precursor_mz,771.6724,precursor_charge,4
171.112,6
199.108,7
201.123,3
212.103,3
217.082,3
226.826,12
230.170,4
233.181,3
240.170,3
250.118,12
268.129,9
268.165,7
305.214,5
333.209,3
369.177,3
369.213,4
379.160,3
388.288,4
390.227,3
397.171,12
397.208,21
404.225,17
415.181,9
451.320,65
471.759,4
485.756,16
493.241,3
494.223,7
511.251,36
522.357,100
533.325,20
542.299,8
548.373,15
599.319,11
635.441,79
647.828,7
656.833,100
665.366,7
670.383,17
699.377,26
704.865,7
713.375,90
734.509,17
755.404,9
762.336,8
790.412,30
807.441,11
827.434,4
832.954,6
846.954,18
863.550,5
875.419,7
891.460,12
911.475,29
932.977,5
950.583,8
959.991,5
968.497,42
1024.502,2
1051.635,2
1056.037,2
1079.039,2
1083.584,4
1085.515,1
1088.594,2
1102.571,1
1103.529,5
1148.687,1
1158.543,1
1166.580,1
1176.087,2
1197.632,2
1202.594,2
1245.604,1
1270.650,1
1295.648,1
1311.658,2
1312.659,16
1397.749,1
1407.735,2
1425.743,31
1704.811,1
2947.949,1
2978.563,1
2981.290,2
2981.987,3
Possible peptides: {"(+304.21)-LDHHYLNDIPGLENPTSEVLAK(+304.21)": "99%"}
Monoisotopic mass: 3082.6584 Da
Precursor error: +0.7 ppm
Matched intensity: 79%
Residues whose order the peaks leave open: L1-D2, P10-G11
Fragment annotation:
- y1, 451.32
- y2, 522.36
- y3, 635.44
- y4, 734.51
- y5, 863.55
- y6, 950.58
- y7, 1051.64
- y8, 1148.69
- b2, 533.33
- b3, 670.38
- b4, 807.44
- b4++, 404.23
- b5++, 485.76
- b6, 1083.58
- b6++, 542.30
- b7, 1197.63
- b7++, 599.32
- b8, 1312.66
- b8++, 656.83
- b9, 1425.74
- b9++, 713.38
- b11++, 790.41
- b12++, 846.95
- b13++, 911.48
- b14++, 968.50
- b8-H2O++, 647.83
- b9-H2O, 1407.74
- b9-NH3++, 704.87
- b14-NH3++, 959.99
- b18-H2O++, 1166.58
- a9, 1397.75
- GL internal, 171.11
- PT internal, 199.11
- NP internal, 212.10
- SE internal, 217.08
- IPG internal, 268.17
- PGLE internal, 397.21
- PTSE internal, 415.18
- PGLEN internal, 511.25
- cleaved tag, 305.21
Probably co-isolated: (+304.21)-AYRPGDVLTTMSGQTVEVLNTDAEGR (4+, m/z 771.89): y7 762.34, y8 875.42, y10 1103.53, y11 1202.59

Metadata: The proteins had been digested by trypsin. Instrument used: Orbitrap Fusion Lumos.